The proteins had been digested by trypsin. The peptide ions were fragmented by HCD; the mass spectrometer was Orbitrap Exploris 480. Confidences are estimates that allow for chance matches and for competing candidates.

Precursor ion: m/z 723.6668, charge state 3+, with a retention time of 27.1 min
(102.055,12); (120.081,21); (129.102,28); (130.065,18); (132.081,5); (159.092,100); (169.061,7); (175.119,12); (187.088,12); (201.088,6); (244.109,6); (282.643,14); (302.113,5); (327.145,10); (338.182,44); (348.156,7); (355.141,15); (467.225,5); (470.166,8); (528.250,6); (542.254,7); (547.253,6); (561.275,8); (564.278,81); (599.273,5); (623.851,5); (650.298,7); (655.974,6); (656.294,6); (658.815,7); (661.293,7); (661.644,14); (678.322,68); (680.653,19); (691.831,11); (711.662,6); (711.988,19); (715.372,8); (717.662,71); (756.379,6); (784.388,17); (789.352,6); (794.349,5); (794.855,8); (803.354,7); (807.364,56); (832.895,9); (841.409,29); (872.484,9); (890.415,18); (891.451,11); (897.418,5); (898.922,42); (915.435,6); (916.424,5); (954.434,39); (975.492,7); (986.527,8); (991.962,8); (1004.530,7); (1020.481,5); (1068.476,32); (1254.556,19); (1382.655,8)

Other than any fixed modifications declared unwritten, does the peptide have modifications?
No.

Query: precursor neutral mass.
Neutral mass: 2167.979 Da; formula: (m/z − 1.00728) × 3.

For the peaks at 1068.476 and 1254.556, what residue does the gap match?
The two peaks differ by 186.080; this matches tryptophan (W), residue mass 186.079.

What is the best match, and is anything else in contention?
EGWDNGKKWNFENPEYR (0.99)

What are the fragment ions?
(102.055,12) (a1); (120.081,21) (immonium F); (129.102,28) (none); (130.065,18) (none); (132.081,5) (none); (159.092,100) (immonium W); (169.061,7) (b2-H2O); (175.119,12) (y1); (187.088,12) (none); (201.088,6) (none); (244.109,6) (internal GW); (282.643,14) (y4++); (302.113,5) (internal WD); (327.145,10) (none); (338.182,44) (y2); (348.156,7) (none); (355.141,15) (b3-H2O); (467.225,5) (y3); (470.166,8) (b4-H2O); (528.250,6) (none); (542.254,7) (b9-H2O++); (547.253,6) (y4-NH3); (561.275,8) (none); (564.278,81) (y4); (599.273,5) (b10-H2O++); (623.851,5) (none); (650.298,7) (none); (655.974,6) (none); (656.294,6) (none); (658.815,7) (none); (661.293,7) (y5-NH3); (661.644,14) (y15+++); (678.322,68) (y5); (680.653,19) (y16+++); (691.831,11) (y10++); (711.662,6) (none); (711.988,19) (none); (715.372,8) (none); (717.662,71) (p-H2O+++); (756.379,6) (none); (784.388,17) (y12++); (789.352,6) (y6-H2O); (794.349,5) (b13-H2O++); (794.855,8) (b13-H2O++ isotope); (803.354,7) (b13++); (807.364,56) (y6); (832.895,9) (y13-NH3++); (841.409,29) (y13++); (872.484,9) (none); (890.415,18) (y14-NH3++); (891.451,11) (none); (897.418,5) (b8-H2O); (898.922,42) (y14++); (915.435,6) (b8); (916.424,5) (none); (954.434,39) (y7); (975.492,7) (none); (986.527,8) (none); (991.962,8) (y15++); (1004.530,7) (none); (1020.481,5) (y16++); (1068.476,32) (y8); (1254.556,19) (y9); (1382.655,8) (y10)